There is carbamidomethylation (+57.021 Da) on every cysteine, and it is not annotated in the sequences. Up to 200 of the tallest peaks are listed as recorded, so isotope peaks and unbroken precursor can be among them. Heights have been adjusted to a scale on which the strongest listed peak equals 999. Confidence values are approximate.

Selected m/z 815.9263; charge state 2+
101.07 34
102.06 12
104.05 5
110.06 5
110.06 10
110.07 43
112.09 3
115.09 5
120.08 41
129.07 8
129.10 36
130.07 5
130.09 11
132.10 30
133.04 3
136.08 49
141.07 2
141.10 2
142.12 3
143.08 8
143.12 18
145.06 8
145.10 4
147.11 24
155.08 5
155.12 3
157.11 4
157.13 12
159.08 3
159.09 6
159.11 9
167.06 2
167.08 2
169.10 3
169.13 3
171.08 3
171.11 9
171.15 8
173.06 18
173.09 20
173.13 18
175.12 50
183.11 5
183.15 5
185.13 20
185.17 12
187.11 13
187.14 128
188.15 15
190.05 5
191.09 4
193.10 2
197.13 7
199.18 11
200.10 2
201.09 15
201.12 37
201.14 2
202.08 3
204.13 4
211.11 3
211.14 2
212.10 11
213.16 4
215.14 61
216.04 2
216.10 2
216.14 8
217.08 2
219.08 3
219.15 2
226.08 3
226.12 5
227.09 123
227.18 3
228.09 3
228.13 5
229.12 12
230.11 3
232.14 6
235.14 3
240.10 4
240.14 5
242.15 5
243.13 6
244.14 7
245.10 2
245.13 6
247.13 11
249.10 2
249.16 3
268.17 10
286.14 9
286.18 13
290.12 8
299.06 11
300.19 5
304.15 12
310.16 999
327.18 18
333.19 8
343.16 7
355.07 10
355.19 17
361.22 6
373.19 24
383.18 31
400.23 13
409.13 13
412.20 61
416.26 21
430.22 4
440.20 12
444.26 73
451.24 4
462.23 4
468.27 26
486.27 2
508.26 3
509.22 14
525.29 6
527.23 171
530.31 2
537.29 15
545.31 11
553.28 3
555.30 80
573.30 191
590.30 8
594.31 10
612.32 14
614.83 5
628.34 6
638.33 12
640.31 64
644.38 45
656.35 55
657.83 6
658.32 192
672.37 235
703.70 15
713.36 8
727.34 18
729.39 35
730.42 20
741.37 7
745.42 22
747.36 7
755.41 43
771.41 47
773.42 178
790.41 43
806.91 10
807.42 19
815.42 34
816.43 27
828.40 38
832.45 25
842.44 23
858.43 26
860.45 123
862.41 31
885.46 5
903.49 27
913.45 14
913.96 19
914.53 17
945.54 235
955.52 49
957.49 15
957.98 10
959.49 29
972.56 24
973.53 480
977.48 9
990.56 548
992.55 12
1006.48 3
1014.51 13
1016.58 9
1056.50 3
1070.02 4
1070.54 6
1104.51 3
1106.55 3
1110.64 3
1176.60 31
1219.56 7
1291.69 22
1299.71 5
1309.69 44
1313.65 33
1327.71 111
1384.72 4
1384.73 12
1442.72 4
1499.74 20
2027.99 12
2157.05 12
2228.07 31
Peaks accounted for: 132.10 -> y1 +L | 247.13 -> y2 +D | 304.15 -> y3 +G | 658.32 -> y4 +K[Biotin] | 771.41 -> y5 +L | 959.49 -> y7 +TS | 594.31 -> y9²⁺ +EV | 244.14 -> b2 +RS | 444.26 -> b4 +TV | 573.30 -> b5 +E | 672.37 -> b6 +V | 773.42 -> b7 +T | 860.45 -> b8 +S | 973.53 -> b9 +L | 1327.71 -> b10 +K[Biotin] | 1384.73 -> b11 +G | 1499.74 -> b12 +D | 229.12 -> y2-H2O | 286.14 -> y3-H2O | 640.31 -> y4-H2O | 755.41 -> b7-H2O | 842.44 -> b8-H2O | 955.52 -> b9-H2O | 1309.69 -> b10-H2O | 741.37 -> b12-H2O²⁺ | 416.26 -> a4 | 545.31 -> a5 | 644.38 -> a6 | 745.42 -> a7 | 832.45 -> a8 | 945.54 -> a9 | 1299.71 -> a10 | 525.29 -> LK[Biotin]G internal | 527.23 -> K[Biotin]GD internal | 537.29 -> SLK[Biotin]-H2O internal | 555.30 -> SLK[Biotin] internal | 612.32 -> SLK[Biotin]G internal | 656.35 -> TSLK[Biotin] internal | 102.06 -> immonium E | 112.09 -> immonium R-NH3
Putative IDs:
#1 RSTVEVTSLK[Biotin]GDL - 90%
Elemental formula: C69H119N19O24S; Explained intensity: 43%; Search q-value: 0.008; Protein match: adenylate cyclase (Tb07.2F2.260, Q57VK6); Location: 1257-1269; Precursor neutral mass: 1629.838 Da

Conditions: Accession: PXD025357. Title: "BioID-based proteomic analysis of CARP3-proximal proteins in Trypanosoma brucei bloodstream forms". The sample originates from Trypanosoma brucei. Experimental condition: material: cells; time: bloodstream form. Enzymatic digestion was performed using trypsin. Acquisition was done on Q Exactive. Processing: isotope clusters collapsed and converted to charge 1; other peaks left as measured.